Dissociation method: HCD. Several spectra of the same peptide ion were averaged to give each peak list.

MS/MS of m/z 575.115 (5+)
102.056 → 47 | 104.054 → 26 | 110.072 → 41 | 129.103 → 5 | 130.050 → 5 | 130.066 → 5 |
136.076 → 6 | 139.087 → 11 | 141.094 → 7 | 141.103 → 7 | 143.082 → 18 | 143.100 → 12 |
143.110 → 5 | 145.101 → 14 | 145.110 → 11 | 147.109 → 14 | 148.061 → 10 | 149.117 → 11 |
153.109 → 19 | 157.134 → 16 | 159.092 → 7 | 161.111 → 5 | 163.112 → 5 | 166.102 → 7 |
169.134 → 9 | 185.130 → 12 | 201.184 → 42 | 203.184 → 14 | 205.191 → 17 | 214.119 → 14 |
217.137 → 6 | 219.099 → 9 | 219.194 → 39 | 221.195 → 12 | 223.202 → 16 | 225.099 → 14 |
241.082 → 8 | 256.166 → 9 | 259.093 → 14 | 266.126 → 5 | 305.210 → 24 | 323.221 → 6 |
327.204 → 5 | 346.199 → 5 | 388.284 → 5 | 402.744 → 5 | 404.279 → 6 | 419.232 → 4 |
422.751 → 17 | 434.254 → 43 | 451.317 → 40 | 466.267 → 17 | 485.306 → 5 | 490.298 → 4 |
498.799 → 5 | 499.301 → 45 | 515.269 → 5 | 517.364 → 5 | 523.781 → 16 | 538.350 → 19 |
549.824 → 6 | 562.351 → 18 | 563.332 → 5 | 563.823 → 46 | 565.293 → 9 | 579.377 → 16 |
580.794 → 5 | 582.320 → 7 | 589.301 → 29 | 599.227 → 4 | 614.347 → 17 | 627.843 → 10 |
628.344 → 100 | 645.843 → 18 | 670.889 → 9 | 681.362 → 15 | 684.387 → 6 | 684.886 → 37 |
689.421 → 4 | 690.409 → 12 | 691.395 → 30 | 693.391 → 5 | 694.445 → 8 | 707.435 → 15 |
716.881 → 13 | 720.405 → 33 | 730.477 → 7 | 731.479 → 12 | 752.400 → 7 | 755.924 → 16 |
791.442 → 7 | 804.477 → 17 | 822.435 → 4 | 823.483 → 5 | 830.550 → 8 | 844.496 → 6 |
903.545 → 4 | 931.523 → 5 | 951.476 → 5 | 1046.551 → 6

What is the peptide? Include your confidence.
(+304.21)-EMK(+304.21)EELAAALMDSHQQK(+304.21)
Match confidence: 0.99

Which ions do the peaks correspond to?
imm. E = 102.056, imm. M = 104.054, imm. H = 110.072, int(AA) = 143.082, int(LA-CO) = 157.134, int(LA) = 185.130, int(AAA) = 214.119, int(SH) = 225.099, int(EE-H2O) = 241.082, int(LAA) = 256.166, int(EE) = 259.093, int(HQ) = 266.126, cleaved tag = 305.210, int(LAAA) = 327.204, y4 2+ = 422.751, b1 = 434.254, y1 = 451.317, y5 2+ = 466.267, b3-H2O 2+ = 490.298, b3 2+ = 499.301, y6-NH3 2+ = 515.269, y6 2+ = 523.781, y2-NH3 = 562.351, b4 2+ = 563.823, b2 = 565.293, y2 = 579.377, y7 2+ = 589.301, b5 2+ = 628.344, y8 2+ = 645.843, y9 2+ = 681.362, b6 2+ = 684.886, y3-H2O = 689.421, y3-NH3 = 690.409, int(K(+304.21)EE) = 691.395, int(MK(+304.21)E) = 693.391, y3 = 707.435, y10 2+ = 716.881, b7 2+ = 720.405, y11 2+ = 752.400, b8 2+ = 755.924, b9 2+ = 791.442, int(K(+304.21)EEL) = 804.477, int(MK(+304.21)EE) = 822.435, y4 = 844.496, y5 = 931.523, y6 = 1046.551

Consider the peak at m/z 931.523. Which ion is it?
That's y5 at m/z 931.523, in other words the last 5 residues (SHQQK), charge 1+.

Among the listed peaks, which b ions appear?
b1, b2, b3, b4, b5, b6, b7, b8 and b9.